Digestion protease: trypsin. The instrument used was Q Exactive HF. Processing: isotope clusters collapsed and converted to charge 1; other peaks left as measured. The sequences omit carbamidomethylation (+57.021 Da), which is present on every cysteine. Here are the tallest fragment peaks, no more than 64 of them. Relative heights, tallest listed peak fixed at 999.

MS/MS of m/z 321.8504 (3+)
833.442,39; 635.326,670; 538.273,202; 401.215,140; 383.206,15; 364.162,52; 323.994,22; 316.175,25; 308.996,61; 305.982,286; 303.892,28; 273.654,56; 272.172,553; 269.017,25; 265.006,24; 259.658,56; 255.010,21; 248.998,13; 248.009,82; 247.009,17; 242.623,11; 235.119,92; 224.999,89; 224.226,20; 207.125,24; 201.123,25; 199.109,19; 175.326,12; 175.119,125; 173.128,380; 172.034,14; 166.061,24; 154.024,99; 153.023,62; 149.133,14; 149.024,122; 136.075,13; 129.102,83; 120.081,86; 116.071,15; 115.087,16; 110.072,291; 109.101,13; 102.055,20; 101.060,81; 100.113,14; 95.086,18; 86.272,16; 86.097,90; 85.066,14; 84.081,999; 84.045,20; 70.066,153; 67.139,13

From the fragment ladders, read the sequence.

The precursor's neutral mass is 962.529 Da, given m/z 321.8504 and charge 3+.

y-ion ladder, read starting at the C-terminus, from H2O plus a proton (19.018):
y1 175.119: +156.101 = R
y2 272.172: +97.053 = P
y3 401.215: +129.043 = E
y4 538.273: +137.058 = H
y5 635.326: +97.053 = P
MH+ - last y ion: 328.21 = a gap of unknown composition

Reading, N- to C-terminus: <328.21>PHEPR (unresolved stretches are given as masses).

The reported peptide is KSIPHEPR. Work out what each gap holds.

Gap 328.21 -> KSI (328.211)
Whole peptide: calculated 962.530 Da, measured 962.529.

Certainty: near certain
Fragment matches: imm. P = 70.07, imm. E-H2O = 84.05, imm. K-NH3 = 84.08, imm. L/I = 86.10, imm. E = 102.06, imm. H = 110.07, int SI-CO = 173.13, y1 = 175.12, b2-NH3 = 199.11, int SI = 201.12, int PH-CO = 207.13, int PH = 235.12, y2 = 272.17, b5-NH3^2+ = 273.65, prec-NH3^3+ = 316.18, int PHE = 364.16, y3-H2O = 383.21, y3 = 401.22, y4 = 538.27, y5 = 635.33